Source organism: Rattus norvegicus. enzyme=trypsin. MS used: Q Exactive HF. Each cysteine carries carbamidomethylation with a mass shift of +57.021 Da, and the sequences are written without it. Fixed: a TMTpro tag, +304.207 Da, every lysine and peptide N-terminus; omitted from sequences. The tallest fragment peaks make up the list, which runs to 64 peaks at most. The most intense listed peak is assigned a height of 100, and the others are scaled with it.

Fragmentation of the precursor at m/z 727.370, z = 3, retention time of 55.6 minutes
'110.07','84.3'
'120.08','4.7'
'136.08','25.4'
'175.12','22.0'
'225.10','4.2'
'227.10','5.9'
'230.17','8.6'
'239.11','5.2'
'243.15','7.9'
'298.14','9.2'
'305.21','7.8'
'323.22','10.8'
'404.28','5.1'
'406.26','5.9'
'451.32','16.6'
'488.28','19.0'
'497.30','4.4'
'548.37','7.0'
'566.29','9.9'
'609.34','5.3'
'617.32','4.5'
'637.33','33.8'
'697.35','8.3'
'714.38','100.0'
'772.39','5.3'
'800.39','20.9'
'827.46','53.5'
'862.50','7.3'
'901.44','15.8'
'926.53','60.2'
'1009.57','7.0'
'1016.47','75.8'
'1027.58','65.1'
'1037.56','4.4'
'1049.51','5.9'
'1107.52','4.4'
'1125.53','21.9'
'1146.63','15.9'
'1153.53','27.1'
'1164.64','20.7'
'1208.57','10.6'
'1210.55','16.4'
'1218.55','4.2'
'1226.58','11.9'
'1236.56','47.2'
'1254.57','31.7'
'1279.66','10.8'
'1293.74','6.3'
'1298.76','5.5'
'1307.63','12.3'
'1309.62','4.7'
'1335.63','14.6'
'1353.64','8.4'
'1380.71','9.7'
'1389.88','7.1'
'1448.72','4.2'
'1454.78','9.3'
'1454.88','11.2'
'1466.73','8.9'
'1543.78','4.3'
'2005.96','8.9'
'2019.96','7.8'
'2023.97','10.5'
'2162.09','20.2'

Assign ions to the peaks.
175.12 y1+ | 488.28 y4+ | 617.32 y5+ | 714.38 y6+ | 827.46 y7+ | 926.53 y8+ | 1027.58 y9+ | 1164.64 y10+ | 1279.66 y11+ | 1380.71 y12+ | 1543.78 y13+ | 772.39 y13++ | 406.26 b1+ | 566.29 b2+ | 637.33 b3+ | 800.39 b4+ | 901.44 b5+ | 1016.47 b6+ | 1153.53 b7+ | 1254.57 b8+ | 1353.64 b9+ | 1466.73 b10+ | 697.35 y6-NH3+ | 1009.57 y9-H2O+ | 1146.63 y10-H2O+ | 1236.56 b8-H2O+ | 1335.63 b9-H2O+ | 1448.72 b10-H2O+ | 609.34 a3+ | 1125.53 a7+ | 1226.58 a8+ | 227.10 int(PE) | 239.11 int(HT) | 298.14 int(PEA) | 110.07 H immonium | 136.08 Y immonium | 305.21 whole tag

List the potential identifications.
TCAYTN[+0.9840]HTVLPEALER
Confidence in the match: very high

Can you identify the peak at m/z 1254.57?
m/z 1254.57 corresponds to b8+, i.e. the first 8 residues (TCAYTNHT), charge 1+.

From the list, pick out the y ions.
y1, y4, y5, y6, y7, y8, y9, y10, y11, y12 and y13.